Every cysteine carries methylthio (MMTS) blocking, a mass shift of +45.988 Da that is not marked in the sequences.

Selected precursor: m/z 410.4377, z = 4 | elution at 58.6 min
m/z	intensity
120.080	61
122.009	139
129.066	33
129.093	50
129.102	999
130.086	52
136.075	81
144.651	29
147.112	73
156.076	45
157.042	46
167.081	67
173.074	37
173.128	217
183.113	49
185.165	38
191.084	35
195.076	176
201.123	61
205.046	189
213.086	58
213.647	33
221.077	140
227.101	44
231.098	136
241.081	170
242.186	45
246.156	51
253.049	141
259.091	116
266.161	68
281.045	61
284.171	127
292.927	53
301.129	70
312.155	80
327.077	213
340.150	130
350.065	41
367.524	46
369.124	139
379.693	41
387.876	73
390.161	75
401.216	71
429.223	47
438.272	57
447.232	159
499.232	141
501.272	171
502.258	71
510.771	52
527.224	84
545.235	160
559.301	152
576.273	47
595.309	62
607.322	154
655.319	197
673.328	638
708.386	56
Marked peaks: 147.112 is y(1), 284.171 is y(2), 447.232 is y(3), 576.273 is y(4), 673.328 is y(5), 401.216 is y(6)(2+), 501.272 is y(8)(2+), 259.091 is b(2), 129.102 is y(1)-18, 130.086 is y(1)-17, 266.161 is y(2)-18, 429.223 is y(3)-18, 655.319 is y(5)-18, 241.081 is b(2)-18, 340.150 is b(3)-18, 231.098 is a(2), 390.161 is PEY internal, 527.224 is PEYH internal, 136.075 is Imm-Y
Best match: EEVCMSLKPEYHK (prob. 99%)
Molecular formula: C70H111N17O22S3
Mass error: -2.1 ppm
Backbone bonds with an ion: 8 of 12
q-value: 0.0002
Observed mass: 1637.722 Da

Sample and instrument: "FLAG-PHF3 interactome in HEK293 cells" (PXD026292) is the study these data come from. Material from Homo sapiens was analysed. Recorded for this sample: strain: HEK293T; material: cells (anti-FLAG immunoprecipitate); time: 48 h after transfection; extract: glycine eluate, trypsin digest. The protein sample was treated with trypsin for digestion. Which instrument and fragmentation? Q Exactive and HCD.